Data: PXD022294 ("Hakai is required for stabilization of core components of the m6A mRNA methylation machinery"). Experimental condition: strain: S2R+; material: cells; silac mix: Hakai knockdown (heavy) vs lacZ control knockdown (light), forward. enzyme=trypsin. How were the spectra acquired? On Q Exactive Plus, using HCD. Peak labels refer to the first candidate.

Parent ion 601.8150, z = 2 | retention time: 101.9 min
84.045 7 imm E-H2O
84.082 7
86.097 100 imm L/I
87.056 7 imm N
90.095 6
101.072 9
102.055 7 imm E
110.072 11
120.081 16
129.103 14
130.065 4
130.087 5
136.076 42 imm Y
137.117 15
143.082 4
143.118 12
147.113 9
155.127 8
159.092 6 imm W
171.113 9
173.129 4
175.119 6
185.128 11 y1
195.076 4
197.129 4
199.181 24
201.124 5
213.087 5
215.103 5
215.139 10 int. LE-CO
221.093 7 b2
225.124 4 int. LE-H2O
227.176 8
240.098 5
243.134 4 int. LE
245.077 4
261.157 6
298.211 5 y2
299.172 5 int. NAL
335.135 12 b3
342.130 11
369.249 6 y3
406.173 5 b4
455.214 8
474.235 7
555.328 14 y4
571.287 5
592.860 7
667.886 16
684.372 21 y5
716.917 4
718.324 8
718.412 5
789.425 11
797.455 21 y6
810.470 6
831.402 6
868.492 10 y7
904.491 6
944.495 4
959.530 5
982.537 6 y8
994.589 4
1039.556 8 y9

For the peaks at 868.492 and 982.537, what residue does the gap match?
Gap 114.045: asparagine (N), residue mass 114.043.

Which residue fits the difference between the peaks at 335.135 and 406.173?
A gap of 71.038 fits alanine (A), residue mass 71.037.

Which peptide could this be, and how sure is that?
* YGNALEWAIR[Label:13C(6)15N(4)] - 0.99

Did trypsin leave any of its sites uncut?
No missed sites.

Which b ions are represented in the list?
b2, b3 and b4.

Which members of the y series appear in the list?
y1, y2, y3, y4, y5, y6, y7, y8 and y9.

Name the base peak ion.
mz=86.097; ion=imm L/I; description=the immonium ion of leucine or isoleucine